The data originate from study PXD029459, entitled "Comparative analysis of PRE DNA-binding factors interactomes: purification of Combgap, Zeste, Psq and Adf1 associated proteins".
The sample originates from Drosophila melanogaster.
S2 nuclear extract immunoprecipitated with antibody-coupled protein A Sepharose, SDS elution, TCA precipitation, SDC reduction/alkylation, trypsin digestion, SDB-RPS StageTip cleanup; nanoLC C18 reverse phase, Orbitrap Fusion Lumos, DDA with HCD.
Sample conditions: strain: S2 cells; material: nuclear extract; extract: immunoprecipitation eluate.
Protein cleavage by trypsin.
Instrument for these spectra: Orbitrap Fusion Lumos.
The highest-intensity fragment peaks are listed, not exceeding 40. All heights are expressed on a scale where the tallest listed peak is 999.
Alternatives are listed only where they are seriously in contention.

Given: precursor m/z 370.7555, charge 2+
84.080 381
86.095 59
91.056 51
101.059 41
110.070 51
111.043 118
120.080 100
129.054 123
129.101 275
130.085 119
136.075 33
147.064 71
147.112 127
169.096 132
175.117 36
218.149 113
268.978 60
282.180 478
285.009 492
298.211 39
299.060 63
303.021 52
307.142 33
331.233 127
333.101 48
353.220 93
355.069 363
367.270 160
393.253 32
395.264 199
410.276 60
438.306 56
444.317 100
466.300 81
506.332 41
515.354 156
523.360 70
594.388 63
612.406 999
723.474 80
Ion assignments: 84.080 (immonium K-NH3); 86.095 (immonium L/I); 129.101 (y1-H2O); 130.085 (y1-NH3); 147.112 (y1); 218.149 (y2); 282.180 (internal PAL); 298.211 (internal ALI); 331.233 (y3); 393.253 (b4-NH3); 395.264 (internal PALI); 410.276 (b4); 444.317 (y4); 466.300 (internal PALIA); 506.332 (b5-NH3); 515.354 (y5); 523.360 (b5); 594.388 (b6); 612.406 (y6)
Top hit: KPALIAK - confident
Modified residues: none
Theoretical neutral mass: 739.4956 Da
Species: Drosophila melanogaster
Neutral mass: 739.496 Da
Order not shown by the fragments: none